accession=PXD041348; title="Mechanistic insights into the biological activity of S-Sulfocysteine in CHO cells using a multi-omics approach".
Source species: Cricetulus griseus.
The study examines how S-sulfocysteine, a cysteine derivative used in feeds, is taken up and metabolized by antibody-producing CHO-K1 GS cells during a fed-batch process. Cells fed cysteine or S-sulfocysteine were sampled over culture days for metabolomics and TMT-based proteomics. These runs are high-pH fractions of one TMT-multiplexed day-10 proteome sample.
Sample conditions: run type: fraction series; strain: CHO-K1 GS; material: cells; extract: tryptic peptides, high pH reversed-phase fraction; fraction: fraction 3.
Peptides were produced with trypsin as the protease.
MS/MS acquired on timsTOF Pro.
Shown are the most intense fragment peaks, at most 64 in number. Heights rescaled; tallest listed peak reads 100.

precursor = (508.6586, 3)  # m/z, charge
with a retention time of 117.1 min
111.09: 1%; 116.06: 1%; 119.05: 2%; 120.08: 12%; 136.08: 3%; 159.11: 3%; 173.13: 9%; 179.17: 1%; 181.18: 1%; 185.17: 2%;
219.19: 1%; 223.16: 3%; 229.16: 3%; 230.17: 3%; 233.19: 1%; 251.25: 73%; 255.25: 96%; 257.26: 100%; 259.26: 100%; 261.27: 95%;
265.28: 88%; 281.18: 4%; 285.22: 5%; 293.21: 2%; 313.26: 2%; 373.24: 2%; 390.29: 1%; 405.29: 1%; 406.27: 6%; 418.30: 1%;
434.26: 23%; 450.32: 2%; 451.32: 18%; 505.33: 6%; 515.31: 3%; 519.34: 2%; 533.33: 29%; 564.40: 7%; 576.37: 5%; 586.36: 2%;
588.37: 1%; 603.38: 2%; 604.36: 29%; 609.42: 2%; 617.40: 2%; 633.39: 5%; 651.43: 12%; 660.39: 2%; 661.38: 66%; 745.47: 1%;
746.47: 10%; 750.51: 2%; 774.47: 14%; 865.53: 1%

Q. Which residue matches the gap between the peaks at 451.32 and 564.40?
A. Spacing 113.08 -> leucine or isoleucine (L/I), residue mass 113.08.

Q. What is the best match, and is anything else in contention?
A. (tmtpro)-EVAGLVSLK(tmtpro)
Est. probability: 99%

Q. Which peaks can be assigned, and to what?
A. 406.27 [a1] | 434.26 [b1] | 451.32 [y1] | 505.33 [a2] | 533.33 [b2] | 564.40 [y2] | 576.37 [a3] | 604.36 [b3] | 633.39 [a4] | 651.43 [y3] | 661.38 [b4] | 746.47 [a5] | 750.51 [y4] | 774.47 [b5]

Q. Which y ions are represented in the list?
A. y1, y2, y3 and y4.